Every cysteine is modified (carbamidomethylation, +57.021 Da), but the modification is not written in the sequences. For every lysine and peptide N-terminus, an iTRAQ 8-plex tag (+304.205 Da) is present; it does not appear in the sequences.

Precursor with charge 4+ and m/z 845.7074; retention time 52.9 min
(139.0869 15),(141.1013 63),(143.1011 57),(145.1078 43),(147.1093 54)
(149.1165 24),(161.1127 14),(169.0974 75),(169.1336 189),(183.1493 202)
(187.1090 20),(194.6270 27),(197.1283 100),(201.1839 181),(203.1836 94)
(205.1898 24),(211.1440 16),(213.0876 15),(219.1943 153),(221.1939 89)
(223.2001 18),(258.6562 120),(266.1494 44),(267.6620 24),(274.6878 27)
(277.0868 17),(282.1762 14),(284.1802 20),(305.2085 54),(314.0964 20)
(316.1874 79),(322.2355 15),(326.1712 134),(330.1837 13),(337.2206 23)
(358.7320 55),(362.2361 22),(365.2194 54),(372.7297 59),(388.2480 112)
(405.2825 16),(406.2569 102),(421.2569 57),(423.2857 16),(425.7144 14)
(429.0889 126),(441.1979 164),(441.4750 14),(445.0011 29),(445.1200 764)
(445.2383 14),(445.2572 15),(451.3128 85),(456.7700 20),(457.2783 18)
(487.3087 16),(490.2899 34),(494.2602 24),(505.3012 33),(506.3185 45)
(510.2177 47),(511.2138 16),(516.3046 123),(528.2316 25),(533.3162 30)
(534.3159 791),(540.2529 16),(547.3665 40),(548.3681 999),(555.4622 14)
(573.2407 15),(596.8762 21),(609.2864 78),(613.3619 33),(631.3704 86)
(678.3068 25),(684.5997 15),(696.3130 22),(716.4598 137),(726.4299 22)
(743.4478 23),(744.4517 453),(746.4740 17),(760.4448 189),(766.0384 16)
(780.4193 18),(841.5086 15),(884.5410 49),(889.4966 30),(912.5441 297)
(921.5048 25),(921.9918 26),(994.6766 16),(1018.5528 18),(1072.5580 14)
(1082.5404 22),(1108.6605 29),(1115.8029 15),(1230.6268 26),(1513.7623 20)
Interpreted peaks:
451.3128  y1
548.3681  y2
274.6878  y2 2+
760.4448  y4
596.8762  y5 2+
921.5048  y11 2+
406.2569  b1
534.3159  b2
631.3704  b3
744.4517  b4
841.5086  b5
912.5441  b6
1108.6605  b8
889.4966  y11-CH4SO 2+
516.3046  b2-H2O
613.3619  b3-H2O
726.4299  b4-H2O
506.3185  a2
716.4598  a4
884.5410  a6
141.1013  int(PA-CO)
169.0974  int(PA)
169.1336  int(PV-CO)
183.1493  int(PI-CO)
187.1090  int(SV)
197.1283  int(PV)
211.1440  int(PI)
213.0876  int(PD)
266.1494  int(PAP)
277.0868  int(M(ox)E)
282.1762  int(IPA)
326.1712  int(PVE)
365.2194  int(PAPV)
441.1979  int(PVED)
494.2602  int(PAPVE)
528.2316  int(PVEDS)
609.2864  int(PAPVED)
780.4193  int(M(ox)EAK)
305.2085  whole tag
921.9918  y11 2+ 13C
Peptide: TQPIPAPVEDSVSNTM(ox)EAKPDPK
ID confidence: 99%
PTMs: oxidation on M16 | Molecular formula: C126[13C]21H243N36[15N]3O48S | Calculated monoisotopic mass: 3378.8109 Da | Mass error: -3.1 ppm | Matched intensity: 62% | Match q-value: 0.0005

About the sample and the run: Sample source (organism): Rattus rattus. Sample conditions: material: INS-1E insulinoma cells; strain: INS-1E. Protease: trypsin. How were the spectra acquired? On LTQ Orbitrap Velos, using HCD.